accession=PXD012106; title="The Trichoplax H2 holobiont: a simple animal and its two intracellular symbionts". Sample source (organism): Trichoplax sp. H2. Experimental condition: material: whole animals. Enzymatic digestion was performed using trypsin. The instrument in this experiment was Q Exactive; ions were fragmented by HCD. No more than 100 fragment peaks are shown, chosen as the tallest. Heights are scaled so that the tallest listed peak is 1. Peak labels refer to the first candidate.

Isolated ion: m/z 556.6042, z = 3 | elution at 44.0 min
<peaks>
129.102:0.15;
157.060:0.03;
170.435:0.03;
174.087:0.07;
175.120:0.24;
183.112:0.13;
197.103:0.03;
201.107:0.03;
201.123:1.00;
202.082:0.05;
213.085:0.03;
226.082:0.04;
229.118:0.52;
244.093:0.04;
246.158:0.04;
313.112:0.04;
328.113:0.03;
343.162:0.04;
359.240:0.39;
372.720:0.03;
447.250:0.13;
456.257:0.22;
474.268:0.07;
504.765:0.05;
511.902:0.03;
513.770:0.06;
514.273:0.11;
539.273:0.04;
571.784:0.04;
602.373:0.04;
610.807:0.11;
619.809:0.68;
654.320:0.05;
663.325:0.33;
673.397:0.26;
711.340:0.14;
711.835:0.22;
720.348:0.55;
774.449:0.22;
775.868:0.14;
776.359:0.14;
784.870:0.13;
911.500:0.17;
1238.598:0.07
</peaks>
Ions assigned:
m/z 175.120: y1 +R
m/z 246.158: y2 +A
m/z 359.240: y3 +I
m/z 474.268: y4 +D
m/z 673.397: y6 +AK
m/z 774.449: y7 +T
m/z 911.500: y8 +H
m/z 456.257: y8++
m/z 513.770: y9++ +D
m/z 1238.598: y11 +PD
m/z 619.809: y11++
m/z 663.325: y12++ +S
m/z 720.348: y13++ +N
m/z 784.870: y14++ +E
m/z 229.118: b2 +VE
m/z 343.162: b3 +N
m/z 711.835: b13++
m/z 447.250: y8-H2O++
m/z 504.765: y9-H2O++
m/z 610.807: y11-H2O++
m/z 654.320: y12-H2O++
m/z 711.340: y13-H2O++
m/z 775.868: y14-H2O++
m/z 776.359: y14-NH3++
m/z 201.123: a2
m/z 174.087: internal NS-CO
m/z 202.082: internal NS
m/z 213.085: internal PD
m/z 226.082: internal EN-H2O
m/z 244.093: internal EN
m/z 328.113: internal PDD
Hits:
#1 VENSPDDHTAKDIAR, probability 0.99
PTMs: none
Calculated monoisotopic mass: 1666.7911 Da
Share of listed intensity explained: 90%
Backbone bonds with an ion: 12 of 14
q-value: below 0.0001
Protein match: Histidine kinase/HSP90-like ATPase domain-containing protein (TRIADDRAFT_64388, B3SC78)
Protein positions: 581-595
Residues the ladder does not order: P5-D6, A10-K11